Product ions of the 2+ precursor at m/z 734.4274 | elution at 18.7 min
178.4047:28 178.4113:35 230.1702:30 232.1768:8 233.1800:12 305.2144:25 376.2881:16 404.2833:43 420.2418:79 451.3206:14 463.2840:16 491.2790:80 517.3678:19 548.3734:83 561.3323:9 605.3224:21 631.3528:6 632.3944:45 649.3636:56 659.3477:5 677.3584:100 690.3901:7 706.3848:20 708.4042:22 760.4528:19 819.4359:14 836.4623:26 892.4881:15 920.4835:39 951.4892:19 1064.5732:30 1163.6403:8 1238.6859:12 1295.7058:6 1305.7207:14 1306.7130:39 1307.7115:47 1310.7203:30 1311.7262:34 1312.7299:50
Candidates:
#1 [+304.2071]-VLDQC[+57.0215]PK[+304.2071] | 0.99
Modified residues: a TMTpro tag on the N-terminus, carbamidomethylation on C5 and a TMTpro tag on K7
Calculated mass: 1466.8412 Da
Matched intensity: 37%
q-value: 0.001
Taxon: Homo sapiens
Precursor neutral mass: 1466.840 Da
Cleavage: one end was not made by the enzyme
Residues whose order the peaks leave open: none
Matched peaks: 305.2144 whole tag; 376.2881 a1; 404.2833 b1; 451.3206 y1; 517.3678 b2; 548.3734 y2; 632.3944 b3; 690.3901 y3-H2O; 708.4042 y3; 760.4528 b4; 819.4359 y4-NH3; 836.4623 y4; 892.4881 a5; 920.4835 b5; 951.4892 y5; 1064.5732 y6

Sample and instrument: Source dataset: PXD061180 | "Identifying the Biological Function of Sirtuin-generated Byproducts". Species sampled: Homo sapiens. The sample: strain: HCT116; material: cell lysate; extract: soluble fraction after 48-58 °C heat gradient; multiplexed treatments: water control, O-acetyl-ADP-ribose, ADP-ribose, nicotinamide, NAD, AMP (1 mM each). Proteins were subjected to digestion with trypsin. Fragmentation by HCD; spectra measured on Orbitrap Fusion Lumos.